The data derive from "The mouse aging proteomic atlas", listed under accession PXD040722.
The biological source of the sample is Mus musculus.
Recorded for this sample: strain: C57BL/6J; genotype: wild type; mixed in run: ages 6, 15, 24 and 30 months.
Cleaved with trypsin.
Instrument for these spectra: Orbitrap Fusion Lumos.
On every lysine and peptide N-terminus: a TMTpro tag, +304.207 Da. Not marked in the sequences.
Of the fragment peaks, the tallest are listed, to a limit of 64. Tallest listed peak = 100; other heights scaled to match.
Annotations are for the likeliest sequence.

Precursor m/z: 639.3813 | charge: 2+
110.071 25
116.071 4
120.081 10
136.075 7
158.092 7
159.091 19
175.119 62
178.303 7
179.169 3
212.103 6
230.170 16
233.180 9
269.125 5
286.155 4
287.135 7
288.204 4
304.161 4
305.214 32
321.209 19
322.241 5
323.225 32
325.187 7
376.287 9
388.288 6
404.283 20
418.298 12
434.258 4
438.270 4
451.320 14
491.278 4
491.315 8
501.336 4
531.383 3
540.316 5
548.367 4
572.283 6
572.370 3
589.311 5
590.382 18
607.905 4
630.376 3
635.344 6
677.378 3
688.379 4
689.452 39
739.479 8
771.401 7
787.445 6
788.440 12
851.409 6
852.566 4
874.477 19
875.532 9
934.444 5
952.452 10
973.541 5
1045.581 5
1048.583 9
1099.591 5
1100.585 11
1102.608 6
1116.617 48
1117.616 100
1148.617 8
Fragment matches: 158.092 -> y1-NH3, 159.091 -> imm. W, 175.119 -> y1, 287.135 -> y2-NH3, 304.161 -> y2, 305.214 -> intact tag, 376.287 -> a1, 404.283 -> b1, 491.315 -> b2, 572.283 -> y4-NH3, 572.370 -> b3-H2O, 589.311 -> y4, 590.382 -> b3, 630.376 -> parent-H2O++, 688.379 -> y5, 689.452 -> b4, 787.445 -> y6, 874.477 -> y7, 875.532 -> b5
Peptide: VSVVWVER
Confidence: very high, 99%
Other contenders: none found
Modifications: only the fixed ones
Elemental formula: C53[13C]7H97N13[15N]2O15
Precursor mass error: +1.3 ppm
Bond coverage: 7 of 7
Source protein: Ral GTPase-activating protein subunit beta (Ralgapb, Q8BQZ4)